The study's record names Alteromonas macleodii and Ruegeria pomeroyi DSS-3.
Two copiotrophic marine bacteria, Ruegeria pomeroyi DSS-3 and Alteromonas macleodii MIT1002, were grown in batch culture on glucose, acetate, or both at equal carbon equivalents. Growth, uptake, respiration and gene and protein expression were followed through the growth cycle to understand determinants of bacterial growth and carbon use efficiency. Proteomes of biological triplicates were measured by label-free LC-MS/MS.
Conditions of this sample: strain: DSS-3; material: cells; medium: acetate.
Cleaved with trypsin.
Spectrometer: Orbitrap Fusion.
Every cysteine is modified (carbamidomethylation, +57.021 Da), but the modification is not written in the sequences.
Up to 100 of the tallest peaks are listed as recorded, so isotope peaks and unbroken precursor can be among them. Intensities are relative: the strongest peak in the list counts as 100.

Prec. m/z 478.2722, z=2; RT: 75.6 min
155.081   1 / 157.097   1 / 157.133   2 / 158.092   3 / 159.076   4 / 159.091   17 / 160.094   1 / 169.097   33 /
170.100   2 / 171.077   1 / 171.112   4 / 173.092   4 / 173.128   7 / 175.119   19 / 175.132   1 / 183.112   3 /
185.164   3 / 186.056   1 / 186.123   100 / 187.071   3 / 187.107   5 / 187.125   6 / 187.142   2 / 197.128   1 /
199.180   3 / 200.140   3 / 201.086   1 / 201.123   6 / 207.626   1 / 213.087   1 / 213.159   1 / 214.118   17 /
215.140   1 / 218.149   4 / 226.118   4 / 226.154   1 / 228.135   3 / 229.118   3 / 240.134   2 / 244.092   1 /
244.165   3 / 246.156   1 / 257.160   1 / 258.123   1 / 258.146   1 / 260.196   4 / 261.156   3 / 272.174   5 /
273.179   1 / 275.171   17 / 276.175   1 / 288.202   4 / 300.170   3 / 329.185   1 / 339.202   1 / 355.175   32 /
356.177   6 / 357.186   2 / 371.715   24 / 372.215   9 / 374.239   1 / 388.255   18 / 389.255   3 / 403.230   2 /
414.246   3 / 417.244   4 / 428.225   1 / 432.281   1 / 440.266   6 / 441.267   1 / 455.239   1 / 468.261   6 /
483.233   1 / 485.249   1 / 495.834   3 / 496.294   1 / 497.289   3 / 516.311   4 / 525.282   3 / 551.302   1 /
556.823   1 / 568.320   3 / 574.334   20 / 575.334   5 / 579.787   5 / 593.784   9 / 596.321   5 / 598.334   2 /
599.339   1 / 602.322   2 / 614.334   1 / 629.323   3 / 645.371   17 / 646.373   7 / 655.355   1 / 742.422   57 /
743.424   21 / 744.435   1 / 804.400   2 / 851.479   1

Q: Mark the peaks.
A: 218.149: y2+ | 275.171: y3+ | 388.255: y4+ | 574.334: y5+ | 645.371: y6+ | 742.422: y7+ | 371.715: y7++ | 214.118: b2+ | 200.140: y2-H2O+ | 201.123: y2-NH3+ | 257.160: y3-H2O+ | 258.146: y3-NH3+ | 186.123: a2+ | 169.097: PA internal | 171.112: IG internal | 197.128: VP internal | 258.123: AW internal | 272.174: WI-CO internal | 300.170: WI internal | 355.175: PAW internal | 428.225: AWIG internal | 468.261: PAWI internal | 525.282: PAWIG internal | 596.321: PAWIGA internal | 159.091: immonium W | 160.094: immonium W isotope | 170.100: PA internal isotope | 187.125: a2+ isotope | 273.179: WI-CO internal isotope | 276.175: y3+ isotope | 356.177: PAW internal isotope | 372.215: y7++ isotope | 389.255: y4+ isotope | 575.334: y5+ isotope | 646.373: y6+ isotope | 743.424: y7+ isotope

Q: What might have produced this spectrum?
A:
#1 NVPAWIGAK: 99%

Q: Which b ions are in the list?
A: b2.

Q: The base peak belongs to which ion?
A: For m/z 186.123, the assignment is a2+: the first 2 residues (NV), charge 1+, minus CO.